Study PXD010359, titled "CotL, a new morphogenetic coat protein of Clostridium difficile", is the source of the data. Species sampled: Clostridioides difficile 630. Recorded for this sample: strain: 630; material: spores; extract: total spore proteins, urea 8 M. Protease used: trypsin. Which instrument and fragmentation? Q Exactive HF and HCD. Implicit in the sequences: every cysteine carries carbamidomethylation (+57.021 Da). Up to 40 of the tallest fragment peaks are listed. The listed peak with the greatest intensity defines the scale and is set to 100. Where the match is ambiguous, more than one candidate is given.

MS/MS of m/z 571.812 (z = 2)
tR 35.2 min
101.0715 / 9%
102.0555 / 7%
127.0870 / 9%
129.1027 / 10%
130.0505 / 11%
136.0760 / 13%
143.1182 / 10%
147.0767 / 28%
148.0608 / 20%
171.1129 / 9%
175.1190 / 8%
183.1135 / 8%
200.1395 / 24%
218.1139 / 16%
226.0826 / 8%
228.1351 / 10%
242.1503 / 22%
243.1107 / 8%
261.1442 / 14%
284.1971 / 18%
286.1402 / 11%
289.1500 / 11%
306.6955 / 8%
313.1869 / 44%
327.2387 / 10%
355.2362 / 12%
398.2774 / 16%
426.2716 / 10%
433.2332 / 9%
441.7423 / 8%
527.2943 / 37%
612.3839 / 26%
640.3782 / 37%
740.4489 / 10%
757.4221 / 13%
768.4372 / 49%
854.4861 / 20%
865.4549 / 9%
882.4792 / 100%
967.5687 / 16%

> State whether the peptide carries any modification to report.
Modifications to report: none.

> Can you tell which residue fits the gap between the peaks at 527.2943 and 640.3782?
The peaks are 113.0839 apart, matching leucine or isoleucine (L/I) with residue mass 113.0841.

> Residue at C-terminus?
E, glutamate.

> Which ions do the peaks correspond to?
y1 (148.0608), y2 (261.1442), b4 (527.2943), b5 (640.3782), b6 (768.4372), b7 (882.4792), b7++ (441.7423), y1-H2O (130.0505), b7-NH3 (865.4549), b7-NH3++ (433.2332), a5 (612.3839), a7 (854.4861), NI-CO internal (200.1395), NI internal (228.1351), QI internal (242.1503), QN internal (243.1107), Q immonium (101.0715), E immonium (102.0555)

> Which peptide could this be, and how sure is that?
1) IREQIQNIE: firm

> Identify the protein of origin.
Probable endoribonuclease YicC (CD630_25890, Q182S9), residues 285 to 293.

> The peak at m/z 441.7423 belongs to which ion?
Peak m/z 441.7423 -> b7++: the first 7 residues (IREQIQN), charge 2+.

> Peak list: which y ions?
y1 and y2.

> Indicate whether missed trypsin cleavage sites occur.
Number missed: 1, directly after R2.